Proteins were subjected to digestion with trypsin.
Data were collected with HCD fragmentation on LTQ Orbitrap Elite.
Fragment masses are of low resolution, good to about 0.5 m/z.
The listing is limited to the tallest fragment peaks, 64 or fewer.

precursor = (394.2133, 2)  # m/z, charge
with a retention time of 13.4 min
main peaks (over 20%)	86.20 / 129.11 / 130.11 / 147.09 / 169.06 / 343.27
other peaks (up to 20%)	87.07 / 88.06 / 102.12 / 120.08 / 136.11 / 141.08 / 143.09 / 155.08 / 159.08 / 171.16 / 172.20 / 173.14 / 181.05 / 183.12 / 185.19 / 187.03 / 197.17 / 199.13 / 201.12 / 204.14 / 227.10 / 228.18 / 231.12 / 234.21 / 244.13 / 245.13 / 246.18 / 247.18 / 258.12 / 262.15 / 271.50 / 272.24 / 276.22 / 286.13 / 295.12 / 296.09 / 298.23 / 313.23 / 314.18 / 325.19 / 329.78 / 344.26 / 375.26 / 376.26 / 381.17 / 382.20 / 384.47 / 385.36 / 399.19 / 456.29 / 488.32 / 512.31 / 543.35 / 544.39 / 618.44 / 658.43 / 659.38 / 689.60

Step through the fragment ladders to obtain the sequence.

The neutral mass of the precursor (m/z 394.2133, 2+) is 786.412 Da.

y series, reading in from the C-terminus, initial value water plus a proton (19.018):
y1 147.09: +128.07 = K/Q
y2 246.18: +99.09 = V
y3 343.27: +97.09 = P
y4 456.29: +113.02 = L/I
y5 543.35: +87.06 = S
y6 658.43: +115.08 = D
From the last y ion to the intact peptide (MH+): 128.99 = E

Assigned peptide EDSLPVK, theoretical mass 786.412 Da. Caveat: nothing in these steps tells L from I or K from Q.

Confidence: confident, 99%
Assignments:
- imm(L/I), 86.20
- a1, 102.12
- y1-H2O, 129.11
- y1, 147.09
- b2-H2O, 227.10
- b2, 245.13
- y2, 246.18
- y5 2+, 272.24
- b3-H2O, 314.18
- y3-H2O, 325.19
- y3, 343.27
- y4, 456.29
- y5, 543.35
- y5 iso1, 544.39
- y6, 658.43
- y6 iso1, 659.38